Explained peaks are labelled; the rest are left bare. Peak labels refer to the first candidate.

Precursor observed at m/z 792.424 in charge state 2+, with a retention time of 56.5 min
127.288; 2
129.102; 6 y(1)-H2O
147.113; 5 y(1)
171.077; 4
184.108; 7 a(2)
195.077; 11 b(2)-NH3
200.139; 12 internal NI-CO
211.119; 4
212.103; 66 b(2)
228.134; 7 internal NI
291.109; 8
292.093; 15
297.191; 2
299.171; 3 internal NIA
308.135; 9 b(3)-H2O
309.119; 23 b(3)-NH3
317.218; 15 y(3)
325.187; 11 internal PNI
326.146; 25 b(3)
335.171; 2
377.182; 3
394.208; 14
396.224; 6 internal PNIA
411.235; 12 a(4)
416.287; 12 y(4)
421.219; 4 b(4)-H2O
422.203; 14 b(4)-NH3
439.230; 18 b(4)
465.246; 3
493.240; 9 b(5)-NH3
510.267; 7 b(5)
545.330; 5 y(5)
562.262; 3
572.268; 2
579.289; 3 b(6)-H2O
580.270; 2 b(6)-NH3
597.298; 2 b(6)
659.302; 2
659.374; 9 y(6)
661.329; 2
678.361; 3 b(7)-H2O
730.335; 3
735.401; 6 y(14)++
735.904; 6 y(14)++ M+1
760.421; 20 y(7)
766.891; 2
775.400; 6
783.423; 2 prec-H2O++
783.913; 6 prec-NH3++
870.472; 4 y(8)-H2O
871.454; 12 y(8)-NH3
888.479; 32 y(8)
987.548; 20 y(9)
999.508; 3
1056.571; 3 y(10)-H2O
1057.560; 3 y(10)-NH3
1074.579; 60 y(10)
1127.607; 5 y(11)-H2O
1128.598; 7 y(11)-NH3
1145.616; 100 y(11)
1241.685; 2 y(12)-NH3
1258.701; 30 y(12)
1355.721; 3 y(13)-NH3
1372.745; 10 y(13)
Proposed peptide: NPNIASVQTNEVGLK
Probability correct: 99%
Monoisotopic mass: 1582.8315 Da; Explained intensity: 88%; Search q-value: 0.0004; Protein: Carbamoyl-phosphate synthase [ammonia], mitochondrial (CPS1, P31327); Organism: Homo sapiens; Neutral mass: 1582.833 Da; Order not fixed by the main ion series: G13-L14

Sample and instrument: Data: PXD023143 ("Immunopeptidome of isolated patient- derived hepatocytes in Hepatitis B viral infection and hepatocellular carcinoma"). Sampled organism(s): Homo sapiens. Conditions of this sample: extract: HLA-I bound peptides (immunoprecipitation). Sample preparation did not include digestion with a protease. Data were collected with HCD fragmentation on Orbitrap Fusion Lumos.